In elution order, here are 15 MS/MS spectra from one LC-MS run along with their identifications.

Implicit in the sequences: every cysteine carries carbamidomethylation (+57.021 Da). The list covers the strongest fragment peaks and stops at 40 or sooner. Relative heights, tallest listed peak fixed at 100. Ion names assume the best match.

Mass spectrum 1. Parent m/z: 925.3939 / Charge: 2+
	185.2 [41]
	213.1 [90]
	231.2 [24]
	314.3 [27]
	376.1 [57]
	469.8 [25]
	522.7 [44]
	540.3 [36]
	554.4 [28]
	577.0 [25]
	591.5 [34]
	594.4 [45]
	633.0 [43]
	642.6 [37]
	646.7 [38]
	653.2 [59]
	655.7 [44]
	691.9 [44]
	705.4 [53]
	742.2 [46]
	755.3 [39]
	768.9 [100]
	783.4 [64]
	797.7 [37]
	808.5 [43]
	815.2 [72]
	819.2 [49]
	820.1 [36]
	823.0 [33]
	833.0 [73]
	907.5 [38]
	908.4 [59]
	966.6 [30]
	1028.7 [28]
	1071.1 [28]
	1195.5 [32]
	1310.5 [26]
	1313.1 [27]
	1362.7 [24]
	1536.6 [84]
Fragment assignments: y3 +QTK = 376.1, y10 = 1195.5, y11 +D = 1310.5, y13 +PE = 1536.6, y13^2 = 768.9, b2 +LV = 213.1, b3 +T = 314.3, b5 +PE = 540.3, y2-17 = 231.2, a2 = 185.2, y14^2 or y7-17 = 819.2
Top hit: LVTPEDDEDDEESQTK [very likely]
Formula: C74H116N18O37 | Precursor mass error: -0.9 ppm | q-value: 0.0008 | Species: Danio rerio

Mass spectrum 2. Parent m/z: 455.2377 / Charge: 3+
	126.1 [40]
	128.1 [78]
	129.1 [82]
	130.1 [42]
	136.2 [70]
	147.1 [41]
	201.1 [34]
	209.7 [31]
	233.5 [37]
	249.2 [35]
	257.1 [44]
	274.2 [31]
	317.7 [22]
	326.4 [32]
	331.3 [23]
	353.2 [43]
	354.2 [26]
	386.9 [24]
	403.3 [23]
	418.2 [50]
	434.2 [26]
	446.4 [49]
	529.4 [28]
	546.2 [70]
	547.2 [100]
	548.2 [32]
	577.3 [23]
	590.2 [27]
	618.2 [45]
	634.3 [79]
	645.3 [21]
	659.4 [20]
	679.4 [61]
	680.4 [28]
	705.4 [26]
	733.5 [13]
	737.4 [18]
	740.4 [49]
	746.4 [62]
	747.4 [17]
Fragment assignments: y1 +K = 147.1, y3 +LA = 331.3, y5 +TN = 546.2, y6 +L = 659.4, y7 +S = 746.4, b2^2 +RN = 136.2, b3 +M(+15.99) = 418.2, b3^2 = 209.7, b5 +EA = 618.2, b6 +S = 705.4, b6^2 = 353.2, a5 = 590.2, a1 or y1-18 = 129.1, b4 or y10^2 = 547.2, y7 M+1 = 747.4
Top hit: RNM(+15.99)EASLTNLAK [near certain]
Formula: C55H98N18O20S | Precursor mass error: -0.9 ppm | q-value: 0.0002 | Species: Danio rerio

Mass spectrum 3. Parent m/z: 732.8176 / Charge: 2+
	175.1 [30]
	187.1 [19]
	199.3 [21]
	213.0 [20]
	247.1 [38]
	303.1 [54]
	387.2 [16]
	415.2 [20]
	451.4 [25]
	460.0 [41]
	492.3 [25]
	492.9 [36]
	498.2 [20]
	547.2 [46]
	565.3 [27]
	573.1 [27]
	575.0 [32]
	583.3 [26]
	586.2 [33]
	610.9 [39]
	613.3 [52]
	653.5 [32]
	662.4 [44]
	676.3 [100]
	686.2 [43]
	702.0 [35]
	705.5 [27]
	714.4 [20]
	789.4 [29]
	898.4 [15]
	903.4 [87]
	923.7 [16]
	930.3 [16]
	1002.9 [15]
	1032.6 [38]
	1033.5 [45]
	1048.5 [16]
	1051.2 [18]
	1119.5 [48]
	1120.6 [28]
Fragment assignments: y1 +R = 175.1, y2 +Q = 303.1, y4 +ED = 547.2, y7 +NIE = 903.4, y8 +E = 1032.6, y9 +S = 1119.5, b2 +MD = 247.1, b4-18 = 415.2, y5 or b6 = 676.3, y6 or b7 = 789.4, y9 M+1 = 1120.6
Top hit: MDVSENIEEDQR [near certain]
Formula: C57H93N17O26S | Precursor mass error: +0.6 ppm | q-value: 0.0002 | Species: Danio rerio

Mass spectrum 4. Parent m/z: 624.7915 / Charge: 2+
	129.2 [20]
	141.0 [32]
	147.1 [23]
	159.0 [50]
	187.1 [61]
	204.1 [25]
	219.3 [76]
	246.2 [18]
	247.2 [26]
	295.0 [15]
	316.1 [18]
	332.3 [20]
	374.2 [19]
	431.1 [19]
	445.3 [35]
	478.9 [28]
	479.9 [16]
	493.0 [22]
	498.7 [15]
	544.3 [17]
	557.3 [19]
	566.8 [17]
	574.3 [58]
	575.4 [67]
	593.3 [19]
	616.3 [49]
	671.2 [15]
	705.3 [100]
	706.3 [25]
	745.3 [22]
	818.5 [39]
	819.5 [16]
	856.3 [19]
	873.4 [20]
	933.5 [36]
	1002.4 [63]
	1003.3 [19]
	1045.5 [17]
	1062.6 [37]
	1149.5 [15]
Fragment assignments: y1 +K = 147.1, y2 +V = 246.2, y3 +Q = 374.2, y4 +A = 445.3, y5 +E = 574.3, y6 +M = 705.3, y7 +L = 818.5, y8 +D = 933.5, y9 +E = 1062.6, b2 +GE = 187.1, b3 +E = 316.1, b4 +D = 431.1, b5 +L = 544.3, y5-17 = 557.3, y9-17 = 1045.5, a2 = 159.0, y6 M+1 = 706.3, y7 M+1 = 819.5
Top hit: GEEDLMEAQVK [near certain]
Formula: C51H85N13O21S | Precursor mass error: -1.5 ppm | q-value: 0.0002 | Species: Danio rerio

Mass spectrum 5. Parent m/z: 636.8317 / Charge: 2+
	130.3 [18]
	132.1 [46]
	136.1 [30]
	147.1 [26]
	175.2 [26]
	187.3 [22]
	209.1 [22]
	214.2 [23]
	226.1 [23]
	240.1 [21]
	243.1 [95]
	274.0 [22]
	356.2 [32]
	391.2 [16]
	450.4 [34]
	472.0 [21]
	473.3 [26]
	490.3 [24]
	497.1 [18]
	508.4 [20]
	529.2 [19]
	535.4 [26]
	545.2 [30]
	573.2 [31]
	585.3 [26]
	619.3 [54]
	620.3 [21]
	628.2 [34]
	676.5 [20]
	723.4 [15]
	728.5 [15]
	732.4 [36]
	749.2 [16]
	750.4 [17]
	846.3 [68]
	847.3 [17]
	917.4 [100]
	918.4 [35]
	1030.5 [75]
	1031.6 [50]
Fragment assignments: y1 +R = 175.2, y2 +V = 274.0, y4 +ES = 490.3, y5 +E = 619.3, y6 +L = 732.4, y7 +N = 846.3, y8 +A = 917.4, y9 +L = 1030.5, b2 +NQ = 243.1, b3 +L = 356.2, y4-17 = 473.3, b2-17 = 226.1, y5 M+1 = 620.3, y7 M+1 = 847.3, y8 M+1 = 918.4, y9 M+1 = 1031.6
Top hit: NQLANLEESVR [near certain]
Formula: C52H89N17O20 | Precursor mass error: +1.5 ppm | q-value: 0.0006 | Species: Danio rerio

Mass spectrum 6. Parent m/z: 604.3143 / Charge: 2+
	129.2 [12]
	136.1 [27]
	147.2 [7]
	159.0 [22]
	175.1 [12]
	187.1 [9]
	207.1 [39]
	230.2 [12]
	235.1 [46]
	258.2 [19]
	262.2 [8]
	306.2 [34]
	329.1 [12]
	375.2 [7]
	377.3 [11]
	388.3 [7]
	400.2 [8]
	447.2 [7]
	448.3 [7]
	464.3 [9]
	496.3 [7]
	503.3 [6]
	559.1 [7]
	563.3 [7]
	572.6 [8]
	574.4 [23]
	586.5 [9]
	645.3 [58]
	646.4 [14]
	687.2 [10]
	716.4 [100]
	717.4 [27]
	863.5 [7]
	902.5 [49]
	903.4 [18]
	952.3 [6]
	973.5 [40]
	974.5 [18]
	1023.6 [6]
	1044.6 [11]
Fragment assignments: y1 +R = 175.1, y2 +S = 262.2, y3 +I = 375.2, y4 +Q = 503.3, y5 +A = 574.4, y6 +A = 645.3, y7 +A = 716.4, y8 +W = 902.5, y9 +A = 973.5, y10 +A = 1044.6, b2 +YA = 235.1, b3 +A = 306.2, b5 +WA = 563.3, a2 = 207.1, a4 = 464.3, W immonium = 159.0, y6 M+1 = 646.4, y7 M+1 = 717.4, y8 M+1 = 903.4, y9 M+1 = 974.5
Top hit: YAAWAAAQISR [near certain]
Formula: C55H82N16O15 | Precursor mass error: -0.4 ppm | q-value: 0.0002 | Species: Danio rerio

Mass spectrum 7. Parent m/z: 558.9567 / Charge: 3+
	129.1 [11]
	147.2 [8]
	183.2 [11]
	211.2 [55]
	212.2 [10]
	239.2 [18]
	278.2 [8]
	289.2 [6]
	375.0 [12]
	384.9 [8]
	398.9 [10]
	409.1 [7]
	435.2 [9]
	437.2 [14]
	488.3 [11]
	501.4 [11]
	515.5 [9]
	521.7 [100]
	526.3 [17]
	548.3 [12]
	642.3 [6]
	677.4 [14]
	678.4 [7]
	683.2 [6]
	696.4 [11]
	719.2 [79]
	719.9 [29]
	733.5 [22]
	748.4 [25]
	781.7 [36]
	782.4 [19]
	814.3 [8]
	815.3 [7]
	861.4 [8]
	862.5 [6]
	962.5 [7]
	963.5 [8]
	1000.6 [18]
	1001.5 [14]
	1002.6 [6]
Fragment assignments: y1 +K = 147.2, y3 +CK = 435.2, y4 +I = 548.3, y5 +E = 677.4, y6 +A = 748.4, y6^2 = 375.0, y7 +L = 861.4, y8 +T = 962.5, y14^2 = 781.7, y14^3 = 521.7, b2 +LP = 211.2, b6 = 642.3, b8 +AT = 814.3, y1-18 = 129.1, b8-18^2 = 398.9, a2 = 183.2, y5 M+1 = 678.4, y7 M+1 = 862.5
Top hit: LPGMNEATLAEICKK [near certain]
Formula: C71H123N19O23S2 | Precursor mass error: +0.1 ppm | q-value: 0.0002 | Species: Danio rerio

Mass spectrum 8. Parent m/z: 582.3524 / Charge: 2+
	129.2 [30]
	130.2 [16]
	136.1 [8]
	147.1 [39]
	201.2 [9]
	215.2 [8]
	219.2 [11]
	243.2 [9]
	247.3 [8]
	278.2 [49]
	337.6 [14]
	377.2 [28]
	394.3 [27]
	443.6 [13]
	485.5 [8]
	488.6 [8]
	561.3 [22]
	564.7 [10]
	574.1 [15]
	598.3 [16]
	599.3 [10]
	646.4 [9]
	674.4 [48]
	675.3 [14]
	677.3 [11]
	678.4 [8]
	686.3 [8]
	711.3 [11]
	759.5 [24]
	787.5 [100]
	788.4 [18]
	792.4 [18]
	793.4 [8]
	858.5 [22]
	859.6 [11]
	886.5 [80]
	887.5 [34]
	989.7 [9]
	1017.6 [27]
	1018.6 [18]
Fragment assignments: y1 +K = 147.1, y2 +M = 278.2, y3 +V = 377.2, b5 = 561.3, b6 +L = 674.4, b6^2 = 337.6, b7 +I = 787.5, b7^2 = 394.3, b8 +V = 886.5, b9 +M = 1017.6, a6 = 646.4, a7 = 759.5, a8 = 858.5, a1 or y1-18 = 129.2, Y immonium = 136.1, b6 M+1 = 675.3, b7 M+1 = 788.4, b8 M+1 = 887.5, b9 M+1 = 1018.6
Top hit: RVAAYLIVMK [near certain]
Formula: C54H94N14O12S | Precursor mass error: +0.5 ppm | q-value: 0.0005 | Species: Danio rerio

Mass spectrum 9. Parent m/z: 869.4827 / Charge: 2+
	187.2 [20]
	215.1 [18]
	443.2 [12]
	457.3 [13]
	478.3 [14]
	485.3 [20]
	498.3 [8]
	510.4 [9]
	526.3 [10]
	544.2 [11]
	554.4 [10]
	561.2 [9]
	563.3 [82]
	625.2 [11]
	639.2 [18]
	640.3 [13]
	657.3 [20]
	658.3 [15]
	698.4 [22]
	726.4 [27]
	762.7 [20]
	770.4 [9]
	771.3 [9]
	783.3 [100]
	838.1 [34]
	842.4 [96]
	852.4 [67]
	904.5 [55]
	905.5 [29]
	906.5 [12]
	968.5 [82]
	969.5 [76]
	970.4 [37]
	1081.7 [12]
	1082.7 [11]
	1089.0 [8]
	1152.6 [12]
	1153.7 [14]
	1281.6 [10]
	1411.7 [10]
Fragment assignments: y5 = 554.4, y9 = 968.5, y10 +I = 1081.7, y11 +A = 1152.6, y12 +E = 1281.6, y14^2 +IE = 762.7, b2 +TI = 215.1, b4 +IE = 457.3, b6 +EA = 657.3, b7 +I = 770.4, b6-18 = 639.2, a2 = 187.2
Top hit: TIIEEAIPMVSGPKPR [very likely]
Formula: C77H132N20O23S | Precursor mass error: +0.8 ppm | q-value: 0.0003 | Species: Danio rerio

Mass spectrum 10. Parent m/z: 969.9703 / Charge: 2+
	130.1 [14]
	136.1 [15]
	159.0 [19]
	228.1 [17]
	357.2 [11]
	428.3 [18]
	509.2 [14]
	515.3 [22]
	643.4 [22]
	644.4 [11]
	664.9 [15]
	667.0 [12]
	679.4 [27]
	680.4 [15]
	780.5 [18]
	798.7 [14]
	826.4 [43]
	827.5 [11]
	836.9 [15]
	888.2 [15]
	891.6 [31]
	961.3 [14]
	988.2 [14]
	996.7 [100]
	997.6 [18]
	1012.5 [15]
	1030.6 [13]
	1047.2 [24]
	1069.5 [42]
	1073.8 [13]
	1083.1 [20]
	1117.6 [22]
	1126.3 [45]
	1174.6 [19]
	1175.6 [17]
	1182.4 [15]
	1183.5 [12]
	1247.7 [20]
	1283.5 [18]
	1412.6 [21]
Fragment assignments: y9 = 1012.5, y10 +G = 1069.5, y11 +L = 1182.4, y12 +T = 1283.5, y13 +E = 1412.6, b2 +NL = 228.1, b3 +E = 357.2, b4 +A = 428.3, y1-17 = 130.1, b10-18 = 996.7, y4 or b5-18 = 509.2, precursor-18^2 = 961.3, b10-18 M+1 = 997.6, y11 M+1 = 1183.5
Top hit: NLEAVETLGSTTTICSDK [near certain]
Formula: C79H135N21O33S | Precursor mass error: +0.4 ppm | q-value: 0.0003

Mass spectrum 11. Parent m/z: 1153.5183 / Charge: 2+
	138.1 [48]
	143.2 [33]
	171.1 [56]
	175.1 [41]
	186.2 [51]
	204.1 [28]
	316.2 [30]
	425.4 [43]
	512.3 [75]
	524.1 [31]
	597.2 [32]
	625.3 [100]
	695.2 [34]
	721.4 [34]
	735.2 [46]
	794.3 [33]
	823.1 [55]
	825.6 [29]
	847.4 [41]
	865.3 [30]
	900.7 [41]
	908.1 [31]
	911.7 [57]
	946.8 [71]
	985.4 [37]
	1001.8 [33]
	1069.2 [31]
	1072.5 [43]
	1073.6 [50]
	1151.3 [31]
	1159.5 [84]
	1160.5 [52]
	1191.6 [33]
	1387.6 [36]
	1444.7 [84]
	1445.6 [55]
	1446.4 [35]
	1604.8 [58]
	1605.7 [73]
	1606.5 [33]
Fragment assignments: y1 +R = 175.1, y3 +SY = 425.4, y4 +S = 512.3, y5 +L = 625.3, y7 +TV = 825.6, y8 +C = 985.4, y9 +S = 1072.5, y10 +S = 1159.5, y12 +DL = 1387.6, y13 +G = 1444.7, y14 +C = 1604.8, b2 +AV = 171.1, a2 = 143.2, y10 M+1 = 1160.5, y13 M+1 = 1445.6
Top hit: AVVDTSECGDLSSCTVLSSYR [near certain]
Formula: C93H152N26O38S2 | Precursor mass error: +0.8 ppm | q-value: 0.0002 | Species: Danio rerio

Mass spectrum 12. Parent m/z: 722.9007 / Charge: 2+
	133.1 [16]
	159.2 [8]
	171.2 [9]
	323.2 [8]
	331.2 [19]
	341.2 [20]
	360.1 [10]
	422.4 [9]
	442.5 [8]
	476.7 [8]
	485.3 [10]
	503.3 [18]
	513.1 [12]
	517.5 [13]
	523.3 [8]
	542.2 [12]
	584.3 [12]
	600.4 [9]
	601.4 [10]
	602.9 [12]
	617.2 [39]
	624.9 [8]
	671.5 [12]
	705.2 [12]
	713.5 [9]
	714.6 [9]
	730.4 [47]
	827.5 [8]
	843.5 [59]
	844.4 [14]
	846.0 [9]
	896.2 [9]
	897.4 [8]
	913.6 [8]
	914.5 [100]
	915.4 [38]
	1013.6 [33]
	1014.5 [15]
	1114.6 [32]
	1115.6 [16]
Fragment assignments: y4 = 503.3, y5 +N = 617.2, y6 +L = 730.4, y7 +L = 843.5, y7^2 = 422.4, y8 +A = 914.5, y9 +V = 1013.6, y10 +T = 1114.6, b2 +LG = 171.2, b3 +C = 331.2, y4-18 = 485.3, b6-18 = 584.3, y7 M+1 = 844.4, y8 M+1 = 915.4, y9 M+1 = 1014.5, y10 M+1 = 1115.6
Top hit: LGCTVALLNTNIR [near certain]
Formula: C61H109N19O19S | Precursor mass error: +0.0 ppm | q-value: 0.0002 | Species: Danio rerio

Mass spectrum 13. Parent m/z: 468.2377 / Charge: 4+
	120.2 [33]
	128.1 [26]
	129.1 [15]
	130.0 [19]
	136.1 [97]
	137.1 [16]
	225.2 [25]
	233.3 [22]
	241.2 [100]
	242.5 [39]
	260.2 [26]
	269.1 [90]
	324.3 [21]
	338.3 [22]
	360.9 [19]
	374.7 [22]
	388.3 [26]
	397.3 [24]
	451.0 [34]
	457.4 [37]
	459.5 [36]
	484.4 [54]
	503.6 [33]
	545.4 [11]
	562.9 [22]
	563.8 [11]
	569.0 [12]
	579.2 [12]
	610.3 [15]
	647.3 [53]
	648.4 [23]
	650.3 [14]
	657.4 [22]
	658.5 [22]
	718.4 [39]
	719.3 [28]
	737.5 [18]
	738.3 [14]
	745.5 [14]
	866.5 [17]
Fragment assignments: y2 +LK = 260.2, y3 +H = 397.3, y5 +SY = 647.3, y5^2 = 324.3, y6^2 +T = 374.7, y8^2 +GL = 459.5, b5^2 = 269.1, b14^2 = 737.5, y1-17 = 130.0, y12-18^2 = 658.5, a6 = 610.3, Y immonium = 136.1, y5 M+1 = 648.4
Top hit: HQTGLTGPCGLTSYHLK [very likely]
Formula: C81H128N24O25S | Precursor mass error: +0.7 ppm | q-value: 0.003 | Species: Danio rerio

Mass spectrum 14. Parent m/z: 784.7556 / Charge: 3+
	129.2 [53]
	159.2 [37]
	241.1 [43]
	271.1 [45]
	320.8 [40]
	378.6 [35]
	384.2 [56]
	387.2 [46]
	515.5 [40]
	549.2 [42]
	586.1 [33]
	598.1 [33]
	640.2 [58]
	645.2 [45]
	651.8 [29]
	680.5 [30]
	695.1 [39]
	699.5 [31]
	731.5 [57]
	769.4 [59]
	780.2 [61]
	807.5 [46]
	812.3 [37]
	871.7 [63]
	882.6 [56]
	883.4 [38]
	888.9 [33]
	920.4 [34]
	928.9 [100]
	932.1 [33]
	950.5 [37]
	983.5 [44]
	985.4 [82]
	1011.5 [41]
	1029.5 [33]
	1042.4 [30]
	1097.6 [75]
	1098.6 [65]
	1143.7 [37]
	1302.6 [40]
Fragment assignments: y5 = 640.2, y5^2 = 320.8, y6 +E = 769.4, y7 +L = 882.6, y8 +T = 983.5, y9 +N = 1097.6, y16^2 = 928.9, y17^2 +L = 985.4, y18^3 +L = 695.1, b3 +AAQ = 271.1, b4 +L = 384.2, b10 = 1029.5, b10^2 = 515.5, y7 M+1 = 883.4, y9 M+1 = 1098.6
Top hit: AAQLLDKDSSIINTLEHQLSR [very likely]
Formula: C100H170N30O35 | Precursor mass error: +0.2 ppm | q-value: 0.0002 | Species: Danio rerio

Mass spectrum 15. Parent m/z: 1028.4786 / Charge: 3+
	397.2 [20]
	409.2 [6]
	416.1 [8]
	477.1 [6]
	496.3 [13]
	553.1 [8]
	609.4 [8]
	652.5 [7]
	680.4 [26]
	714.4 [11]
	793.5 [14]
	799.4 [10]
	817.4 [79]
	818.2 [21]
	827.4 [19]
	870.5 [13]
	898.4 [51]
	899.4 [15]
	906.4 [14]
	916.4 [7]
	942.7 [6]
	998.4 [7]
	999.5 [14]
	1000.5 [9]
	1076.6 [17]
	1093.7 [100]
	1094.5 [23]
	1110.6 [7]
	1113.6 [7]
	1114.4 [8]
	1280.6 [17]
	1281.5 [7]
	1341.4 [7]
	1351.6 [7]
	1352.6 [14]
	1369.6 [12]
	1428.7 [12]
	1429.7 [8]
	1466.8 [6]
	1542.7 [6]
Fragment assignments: y4 = 477.1, y8 = 817.4, y8^2 = 409.2, y9 +V = 916.4, y10 +C = 1076.6, y12 +GF = 1280.6, y13 +A = 1351.6, y21^2 = 1093.7, b7 = 714.4, b8 +L = 827.4, b9 +A = 898.4, a9 = 870.5, y8-18 or a8 = 799.4, y8 M+1 = 818.2, b9 M+1 = 899.4, y12 M+1 = 1281.5
Top hit: FAPPSDVLAPPDENPANAGFCVPAGDCLGK [very likely]
Formula: C135H203N35O44S2 | Precursor mass error: -0.8 ppm | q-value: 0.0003 | Species: Danio rerio

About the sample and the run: The sample was taken from Danio rerio. Sample conditions: material: extracellular vesicles. The protease used was trypsin. These are HCD spectra acquired on LTQ Orbitrap. MS2 resolution: low (0.5 m/z tolerance).